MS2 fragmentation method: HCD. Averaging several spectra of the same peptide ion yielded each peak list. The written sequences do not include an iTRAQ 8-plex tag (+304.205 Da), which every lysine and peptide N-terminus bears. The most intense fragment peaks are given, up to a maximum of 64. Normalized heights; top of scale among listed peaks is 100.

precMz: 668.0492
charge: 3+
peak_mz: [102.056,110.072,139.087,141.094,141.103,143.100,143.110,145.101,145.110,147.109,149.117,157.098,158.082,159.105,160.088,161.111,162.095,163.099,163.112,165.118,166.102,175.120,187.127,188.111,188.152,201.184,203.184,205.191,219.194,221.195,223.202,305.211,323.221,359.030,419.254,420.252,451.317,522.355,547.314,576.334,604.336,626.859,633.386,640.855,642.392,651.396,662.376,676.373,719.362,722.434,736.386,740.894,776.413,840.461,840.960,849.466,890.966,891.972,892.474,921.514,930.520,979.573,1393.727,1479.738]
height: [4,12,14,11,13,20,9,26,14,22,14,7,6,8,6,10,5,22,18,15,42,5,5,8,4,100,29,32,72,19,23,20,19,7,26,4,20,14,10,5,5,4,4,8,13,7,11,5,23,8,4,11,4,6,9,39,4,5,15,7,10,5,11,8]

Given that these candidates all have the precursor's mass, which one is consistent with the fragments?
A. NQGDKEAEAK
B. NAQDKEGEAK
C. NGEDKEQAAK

Final answer: A, NQGDKEAEAK. b and y ions matched to peaks: 14 for A, 7 for B and 5 for C.

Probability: 0.99
Explained peaks:
y1+: 451.317
y2+: 522.355
y3+: 651.396
y4+: 722.434
y6++: 642.392
b1+: 419.254
b2+: 547.314
b3+: 604.336
b4+: 719.362
b5++: 576.334
b6++: 640.855
b7++: 676.373
b8++: 740.894
b9++: 776.413
y3-H2O+: 633.386
prec-NH3+++: 662.376
E immonium: 102.056
intact tag: 305.211
b1+ 13C: 420.252